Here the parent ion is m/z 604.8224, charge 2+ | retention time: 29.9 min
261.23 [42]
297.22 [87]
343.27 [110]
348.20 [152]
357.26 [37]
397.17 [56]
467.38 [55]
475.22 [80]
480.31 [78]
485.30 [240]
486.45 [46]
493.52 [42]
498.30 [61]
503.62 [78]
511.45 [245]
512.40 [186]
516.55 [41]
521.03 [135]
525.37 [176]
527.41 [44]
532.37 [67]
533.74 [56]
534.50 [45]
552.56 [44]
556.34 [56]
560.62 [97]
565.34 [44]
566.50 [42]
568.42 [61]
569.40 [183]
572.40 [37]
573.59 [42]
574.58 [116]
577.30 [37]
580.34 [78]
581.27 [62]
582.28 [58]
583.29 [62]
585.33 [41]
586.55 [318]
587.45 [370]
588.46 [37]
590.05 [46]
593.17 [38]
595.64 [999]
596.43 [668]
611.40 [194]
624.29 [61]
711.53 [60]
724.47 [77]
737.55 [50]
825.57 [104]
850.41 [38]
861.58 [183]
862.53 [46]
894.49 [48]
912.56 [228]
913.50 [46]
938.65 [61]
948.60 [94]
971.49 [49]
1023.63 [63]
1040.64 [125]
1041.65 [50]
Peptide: [Delta:H(2)C(2)]-AAQSNLIHSNK (0.90)
Error: -0.6 ppm
Share of listed intensity explained: 46%
From protein: Small ribosomal subunit protein bS20 (rpsT, A6QHC8)
Protein positions: 60-70
Organism: Staphylococcus aureus
Order not shown by the fragments: N10-K11
Ion assignments:
261.23 → y2
297.22 → b3
348.20 → y3
467.38 → y4-H2O
480.31 → b5-H2O
485.30 → y4
486.45 → y4+i
498.30 → b5
521.03 → y9²⁺
556.34 → y10²⁺
580.34 → y5-H2O
595.64 → precursor-H2O²⁺
611.40 → b6
711.53 → y6
724.47 → b7
825.57 → y7
861.58 → b8
862.53 → b8+i
894.49 → y8-H2O
912.56 → y8
913.50 → y8+i
948.60 → b9
1023.63 → y9-NH3
1040.64 → y9
1041.65 → y9+i

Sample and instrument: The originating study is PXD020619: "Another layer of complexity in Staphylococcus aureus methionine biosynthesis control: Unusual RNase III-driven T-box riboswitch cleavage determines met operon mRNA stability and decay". The origin of the sample is Staphylococcus aureus subsp. aureus str. Newman. For digestion, trypsin was used. Peptides were fragmented with CID. Low-resolution MS/MS; allow 0.5 m/z on fragment masses.